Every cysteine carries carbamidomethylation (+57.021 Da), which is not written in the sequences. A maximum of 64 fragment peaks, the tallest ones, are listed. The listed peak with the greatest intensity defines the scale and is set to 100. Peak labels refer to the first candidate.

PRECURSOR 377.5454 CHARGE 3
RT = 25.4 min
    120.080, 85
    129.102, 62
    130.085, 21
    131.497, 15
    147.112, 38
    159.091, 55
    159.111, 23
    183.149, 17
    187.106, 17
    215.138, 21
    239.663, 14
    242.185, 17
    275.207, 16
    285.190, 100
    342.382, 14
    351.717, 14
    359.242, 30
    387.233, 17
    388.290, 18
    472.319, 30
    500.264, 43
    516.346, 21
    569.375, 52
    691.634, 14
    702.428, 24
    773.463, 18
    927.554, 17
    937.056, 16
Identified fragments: y1+ +K (147.112) | y2+ +K (275.207) | y3+ +L (388.290) | y4+ +Q (516.346) | y5+ +W (702.428) | y5++ (351.717) | y6+ +A (773.463) | y6++ (387.233) | y1-H2O+ (129.102) | y1-NH3+ (130.085) | y8-H2O++ (500.264) | a2+ (215.138) | imm(W) (159.091)
What it could be:
#1 IEDAWQLKK (confidence 99%)
Formula: C52H83N13O15 | Monoisotopic mass: 1129.6132 Da | Intensity explained: 44% | Bonds covered: 6 of 8 | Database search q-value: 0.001 | Residues whose order the peaks leave open: I1-D3

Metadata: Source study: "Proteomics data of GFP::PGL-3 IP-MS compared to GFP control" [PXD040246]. Biological source: Caenorhabditis elegans. Conditions of this sample: material: embryos; treatment: heat stress (26 °C); extract: GFP-Trap immunoprecipitation. Digestion: trypsin. Fragmentation by HCD; spectra measured on Orbitrap Exploris 480.